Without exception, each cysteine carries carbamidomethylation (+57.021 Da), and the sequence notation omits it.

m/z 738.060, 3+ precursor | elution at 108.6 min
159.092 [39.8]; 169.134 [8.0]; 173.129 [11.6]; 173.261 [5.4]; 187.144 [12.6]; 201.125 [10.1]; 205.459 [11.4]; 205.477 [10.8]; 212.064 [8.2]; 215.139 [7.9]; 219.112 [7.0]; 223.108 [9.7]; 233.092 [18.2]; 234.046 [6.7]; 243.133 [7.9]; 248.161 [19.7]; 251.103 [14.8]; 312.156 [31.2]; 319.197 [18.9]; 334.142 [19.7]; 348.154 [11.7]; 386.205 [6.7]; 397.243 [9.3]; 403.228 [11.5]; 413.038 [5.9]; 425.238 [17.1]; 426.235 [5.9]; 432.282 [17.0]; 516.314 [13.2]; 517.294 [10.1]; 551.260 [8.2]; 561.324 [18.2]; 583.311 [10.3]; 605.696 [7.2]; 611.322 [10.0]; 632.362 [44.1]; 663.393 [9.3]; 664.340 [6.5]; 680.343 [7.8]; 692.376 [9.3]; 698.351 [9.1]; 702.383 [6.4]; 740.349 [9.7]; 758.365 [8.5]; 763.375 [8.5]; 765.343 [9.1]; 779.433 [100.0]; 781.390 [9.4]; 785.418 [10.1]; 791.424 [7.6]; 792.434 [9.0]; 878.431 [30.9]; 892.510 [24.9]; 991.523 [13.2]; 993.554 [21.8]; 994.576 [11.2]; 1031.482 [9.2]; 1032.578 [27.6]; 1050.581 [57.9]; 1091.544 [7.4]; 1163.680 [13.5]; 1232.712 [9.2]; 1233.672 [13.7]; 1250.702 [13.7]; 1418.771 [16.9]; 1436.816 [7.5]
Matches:
1) YSTPVDIWSIGTIFAELATK (0.99)
Explained intensity: 67%
Cleavages seen: 12 of 19
Observed mass: 2211.158 Da
What each peak is: immonium W = 159.092 | int(SI-CO) = 173.129 | int(TI-CO) = 187.144 | int(SI) = 201.125 | int(TI) = 215.139 | int(FA) = 219.112 | a2 = 223.108 | b2-H2O = 233.092 | int(EL) = 243.133 | y2 = 248.161 | b2 = 251.103 | int(PVD) = 312.156 | y3 = 319.197 | b3-H2O = 334.142 | int(FAE) = 348.154 | int(PVDI) = 425.238 | y4 = 432.282 | y5 = 561.324 | int(PVDIW) = 611.322 | y6 = 632.362 | int(PVDIWS) = 698.351 | b7-H2O = 758.365 | y7 = 779.433 | y8 = 892.510 | y9 = 993.554 | b9-H2O = 1031.482 | y10-H2O = 1032.578 | y10 = 1050.581 | y11 = 1163.680 | y12-NH3 = 1233.672 | y12 = 1250.702 | y13-H2O = 1418.771

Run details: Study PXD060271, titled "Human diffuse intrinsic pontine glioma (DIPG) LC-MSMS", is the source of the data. Organism(s): Homo sapiens. Sample conditions: material: cells; extract: anti-Flag immunoprecipitation. For digestion, trypsin was used. Fragmentation by HCD; spectra measured on Q Exactive HF.